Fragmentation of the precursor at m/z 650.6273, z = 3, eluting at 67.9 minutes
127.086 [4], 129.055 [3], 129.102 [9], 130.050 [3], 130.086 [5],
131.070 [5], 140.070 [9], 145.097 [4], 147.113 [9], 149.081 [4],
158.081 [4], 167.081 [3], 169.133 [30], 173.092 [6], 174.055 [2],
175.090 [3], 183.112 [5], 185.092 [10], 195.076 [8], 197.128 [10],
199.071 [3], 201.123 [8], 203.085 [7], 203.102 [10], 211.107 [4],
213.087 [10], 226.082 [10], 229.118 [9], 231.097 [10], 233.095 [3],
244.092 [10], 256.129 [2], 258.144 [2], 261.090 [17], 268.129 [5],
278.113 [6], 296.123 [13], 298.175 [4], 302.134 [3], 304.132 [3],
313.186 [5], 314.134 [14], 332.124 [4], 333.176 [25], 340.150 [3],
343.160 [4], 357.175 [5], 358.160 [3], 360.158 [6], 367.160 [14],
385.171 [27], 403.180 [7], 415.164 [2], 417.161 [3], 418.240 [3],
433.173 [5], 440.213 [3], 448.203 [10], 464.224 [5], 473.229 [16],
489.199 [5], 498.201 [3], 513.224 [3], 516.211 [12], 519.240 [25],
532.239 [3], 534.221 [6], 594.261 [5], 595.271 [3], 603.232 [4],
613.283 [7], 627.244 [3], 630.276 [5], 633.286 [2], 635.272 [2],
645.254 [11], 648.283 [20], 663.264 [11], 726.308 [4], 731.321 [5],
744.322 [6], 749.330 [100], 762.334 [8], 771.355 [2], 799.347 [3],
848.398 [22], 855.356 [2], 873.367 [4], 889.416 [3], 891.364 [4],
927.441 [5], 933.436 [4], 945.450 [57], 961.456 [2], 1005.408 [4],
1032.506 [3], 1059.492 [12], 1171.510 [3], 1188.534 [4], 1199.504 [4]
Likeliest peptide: ETTAMEVENPVTEADGEK
Match confidence: 99%
Runners-up: n/a
Chemical formula: C79H128N20O35S
Precursor error: +1.5 ppm
Explained intensity: 80%
Cleavages seen: 14 of 17
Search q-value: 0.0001
Protein: Nucleolar protein 56 (AXG93_2415s1090, A0A176VUP9)
Stretches of unproven order: E1-T2, T3-A4, G16-E17
Ion assignments: 129.102 [y1-H2O+], 130.086 [y1-NH3+], 145.097 [int(TA-CO)], 147.113 [y1+], 169.133 [int(PV-CO)], 173.092 [int(TA)], 175.090 [int(AM-CO)], 183.112 [int(VT-H2O)], 197.128 [int(PV)], 201.123 [int(VT)], 203.085 [int(AM)], 203.102 [a2+], 211.107 [int(EV-H2O)], 213.087 [b2-H2O+], 226.082 [int(EN-H2O)], 229.118 [int(EV)], 231.097 [b2+], 233.095 [int(ME-CO)], 244.092 [int(EN)], 258.144 [y2-H2O+], 261.090 [int(ME)], 298.175 [int(PVT)], 302.134 [int(TEA)], 304.132 [int(TAM)], 314.134 [b3-H2O+], 332.124 [int(AME)], 333.176 [y3+], 340.150 [int(EVE-H2O)], 343.160 [int(VEN)], 358.160 [int(EVE)], 360.158 [int(MEV)], 385.171 [b4-H2O+], 403.180 [b4+], 417.161 [int(TEAD)], 433.173 [int(TAME)], 440.213 [int(VENP)], 448.203 [y4+], 464.224 [y9-H2O++], 473.229 [y9++], 489.199 [int(MEVE)], 516.211 [b5-H2O+], 519.240 [y5+], 534.221 [b5+], 613.283 [int(PVTEAD)], 630.276 [y6-H2O+], 635.272 [a6+], 645.254 [b6-H2O+], 648.283 [y6+], 663.264 [b6+], 731.321 [y7-H2O+], 744.322 [b7-H2O+], 749.330 [y7+], 762.334 [b7+], 848.398 [y8+], 873.367 [b8-H2O+], 927.441 [y9-H2O+], 945.450 [y9+], 1005.408 [b9+], 1059.492 [y10+], 1171.510 [y11-NH3+], 1188.534 [y11+]

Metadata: The sample was sourced from Marchantia polymorpha. The protease used was trypsin. The peptide ions were fragmented by HCD; the mass spectrometer was Orbitrap Exploris 480.